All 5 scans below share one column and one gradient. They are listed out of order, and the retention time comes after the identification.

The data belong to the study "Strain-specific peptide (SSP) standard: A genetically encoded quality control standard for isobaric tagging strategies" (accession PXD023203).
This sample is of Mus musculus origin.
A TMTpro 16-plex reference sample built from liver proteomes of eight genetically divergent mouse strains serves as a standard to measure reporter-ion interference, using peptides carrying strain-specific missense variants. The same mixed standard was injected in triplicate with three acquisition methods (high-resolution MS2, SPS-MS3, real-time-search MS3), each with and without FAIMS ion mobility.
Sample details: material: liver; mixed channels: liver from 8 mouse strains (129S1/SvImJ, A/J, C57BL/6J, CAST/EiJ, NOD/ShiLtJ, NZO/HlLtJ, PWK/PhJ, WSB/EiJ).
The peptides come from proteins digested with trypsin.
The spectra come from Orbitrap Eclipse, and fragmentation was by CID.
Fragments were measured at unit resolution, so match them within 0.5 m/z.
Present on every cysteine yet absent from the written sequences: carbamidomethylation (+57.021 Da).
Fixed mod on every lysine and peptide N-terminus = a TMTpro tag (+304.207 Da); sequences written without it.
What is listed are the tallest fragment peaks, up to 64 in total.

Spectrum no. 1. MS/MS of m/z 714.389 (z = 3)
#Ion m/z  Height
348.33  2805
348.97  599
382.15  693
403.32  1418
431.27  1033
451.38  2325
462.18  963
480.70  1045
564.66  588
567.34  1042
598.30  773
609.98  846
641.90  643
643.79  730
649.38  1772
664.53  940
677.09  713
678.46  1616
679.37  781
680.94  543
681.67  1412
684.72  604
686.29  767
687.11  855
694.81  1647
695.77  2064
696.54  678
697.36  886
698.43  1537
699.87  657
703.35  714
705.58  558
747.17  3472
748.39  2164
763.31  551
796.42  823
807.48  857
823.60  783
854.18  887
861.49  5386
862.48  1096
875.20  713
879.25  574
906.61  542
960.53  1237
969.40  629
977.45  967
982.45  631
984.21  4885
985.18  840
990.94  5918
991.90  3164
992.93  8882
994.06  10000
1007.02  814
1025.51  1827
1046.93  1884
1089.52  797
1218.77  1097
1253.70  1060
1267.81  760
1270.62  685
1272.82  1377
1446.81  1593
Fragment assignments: 598.30 -> y5; 348.33 -> y6 2+; 462.18 -> y8 2+; 697.36 -> y12 2+; 747.17 -> y13 2+; 649.38 -> b3; 960.53 -> b6; 1089.52 -> b7; 1218.77 -> b8; 609.98 -> b8 2+; 1446.81 -> b10; 984.21 -> b15 2+; 678.46 -> y6-NH3; 807.48 -> y7-NH3; 861.49 -> b5 or y15 2+; 679.37 -> y6-NH3 13C
Proposed sequence: DNDVLVEEVEPAPVRR
Probability: 0.99
Retention time: 71.1 min

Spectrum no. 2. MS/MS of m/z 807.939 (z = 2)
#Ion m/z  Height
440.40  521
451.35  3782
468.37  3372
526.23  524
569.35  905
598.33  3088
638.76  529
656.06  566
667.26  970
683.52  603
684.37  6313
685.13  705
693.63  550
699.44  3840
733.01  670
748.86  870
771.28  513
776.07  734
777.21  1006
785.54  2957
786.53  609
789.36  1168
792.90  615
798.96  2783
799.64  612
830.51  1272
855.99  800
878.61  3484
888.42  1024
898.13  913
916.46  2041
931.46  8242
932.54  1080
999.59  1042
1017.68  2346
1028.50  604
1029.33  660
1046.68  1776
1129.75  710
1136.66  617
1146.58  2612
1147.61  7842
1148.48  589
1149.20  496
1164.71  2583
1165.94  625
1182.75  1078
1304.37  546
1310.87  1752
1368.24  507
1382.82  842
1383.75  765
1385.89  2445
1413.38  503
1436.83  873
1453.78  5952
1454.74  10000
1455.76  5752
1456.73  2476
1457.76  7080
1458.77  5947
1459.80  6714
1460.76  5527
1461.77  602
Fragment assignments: 451.35 -> y1; 598.33 -> y2; 699.44 -> y3; 830.51 -> y4; 931.46 -> y5; 1046.68 -> y6; 1147.61 -> y7; 468.37 -> b1; 569.35 -> b2; 684.37 -> b3; 785.54 -> b4; 916.46 -> b5; 1017.68 -> b6; 1164.71 -> b7; 1028.50 -> y6-H2O; 1129.75 -> y7-H2O; 999.59 -> b6-H2O; 1146.58 -> b7-H2O; 440.40 -> a1; 888.42 -> a5; 1136.66 -> a7; 798.96 -> p-H2O 2+; 786.53 -> b4 13C; 932.54 -> y5 13C; 1148.48 -> y7 13C
Proposed sequence: YTDTMTFK
Probability: 0.99
Retention time: 71.0 min

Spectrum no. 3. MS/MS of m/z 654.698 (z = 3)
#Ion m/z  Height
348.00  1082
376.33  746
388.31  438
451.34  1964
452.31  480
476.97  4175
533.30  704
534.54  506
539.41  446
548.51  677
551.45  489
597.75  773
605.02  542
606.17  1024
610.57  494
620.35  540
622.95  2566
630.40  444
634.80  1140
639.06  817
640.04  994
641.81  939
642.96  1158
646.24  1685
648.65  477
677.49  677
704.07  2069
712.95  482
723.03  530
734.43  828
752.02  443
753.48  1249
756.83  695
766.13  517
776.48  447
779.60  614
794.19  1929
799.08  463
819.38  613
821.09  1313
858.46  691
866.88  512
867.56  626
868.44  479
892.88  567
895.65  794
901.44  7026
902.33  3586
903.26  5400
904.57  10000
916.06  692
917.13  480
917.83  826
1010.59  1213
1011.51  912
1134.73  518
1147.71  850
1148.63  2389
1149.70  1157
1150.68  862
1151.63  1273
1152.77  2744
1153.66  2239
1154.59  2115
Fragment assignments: 451.34 -> y1; 348.00 -> y3 2+; 476.97 -> y5 2+; 641.81 -> y8 2+; 794.19 -> y11 2+; 376.33 -> b1; 539.41 -> b2; 895.65 -> b6; 1010.59 -> b7; 634.80 -> b9 2+; 1151.63 -> y7-NH3; 776.48 -> b5-H2O; 452.31 -> y1 13C; 1011.51 -> b7 13C
Proposed sequence: AYAALTDEESRK
Probability: 0.99
Retention time: 50.0 min

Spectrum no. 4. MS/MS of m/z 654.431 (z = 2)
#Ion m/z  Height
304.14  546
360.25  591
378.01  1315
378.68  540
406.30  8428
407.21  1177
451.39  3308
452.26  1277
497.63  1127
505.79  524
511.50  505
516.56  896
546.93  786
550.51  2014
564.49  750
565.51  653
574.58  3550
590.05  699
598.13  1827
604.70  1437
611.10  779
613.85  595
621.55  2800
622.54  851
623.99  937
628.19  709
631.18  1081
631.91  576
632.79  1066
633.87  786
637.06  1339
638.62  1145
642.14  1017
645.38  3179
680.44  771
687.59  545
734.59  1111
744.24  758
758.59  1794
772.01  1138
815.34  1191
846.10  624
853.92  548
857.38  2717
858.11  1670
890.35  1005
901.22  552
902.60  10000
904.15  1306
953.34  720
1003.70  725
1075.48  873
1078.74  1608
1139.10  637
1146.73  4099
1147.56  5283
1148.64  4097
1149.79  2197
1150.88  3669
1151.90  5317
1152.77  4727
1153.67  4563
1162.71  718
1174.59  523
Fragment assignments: 451.39 -> y1; 550.51 -> y2; 621.55 -> y3; 734.59 -> y4; 902.60 -> y6; 406.30 -> b1; 574.58 -> b3; 687.59 -> b4; 758.59 -> b5; 645.38 -> p-H2O 2+; 407.21 -> b1 13C; 452.26 -> y1 13C; 622.54 -> y3 13C
Proposed sequence: TPALAVK
Probability: 0.90
Retention time: 60.5 min

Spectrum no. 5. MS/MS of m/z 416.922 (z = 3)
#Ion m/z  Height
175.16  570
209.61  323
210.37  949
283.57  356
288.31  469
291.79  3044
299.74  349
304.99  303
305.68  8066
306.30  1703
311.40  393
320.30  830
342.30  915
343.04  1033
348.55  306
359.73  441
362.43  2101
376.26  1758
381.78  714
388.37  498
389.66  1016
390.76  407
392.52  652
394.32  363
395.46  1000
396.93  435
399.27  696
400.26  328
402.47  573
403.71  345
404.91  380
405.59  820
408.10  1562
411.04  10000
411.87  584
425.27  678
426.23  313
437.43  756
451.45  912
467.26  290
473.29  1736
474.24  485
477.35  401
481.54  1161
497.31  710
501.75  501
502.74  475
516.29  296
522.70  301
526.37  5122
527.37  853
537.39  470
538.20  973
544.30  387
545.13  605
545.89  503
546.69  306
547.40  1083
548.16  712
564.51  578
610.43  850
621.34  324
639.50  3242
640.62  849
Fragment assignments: 175.16 -> y1; 288.31 -> y2; 425.27 -> y3; 526.37 -> y4; 639.50 -> y5; 320.30 -> y5 2+; 291.79 -> y7 3+; 376.26 -> b1; 473.29 -> b2; 610.43 -> b3; 305.68 -> b3 2+; 362.43 -> b4 2+; 481.54 -> b6 2+; 538.20 -> b7 2+; 411.04 -> p-H2O 3+; 474.24 -> b2 13C; 527.37 -> y4 13C; 640.62 -> y5 13C
Proposed sequence: APHLTHLR
Probability: 0.99
Retention time: 15.8 min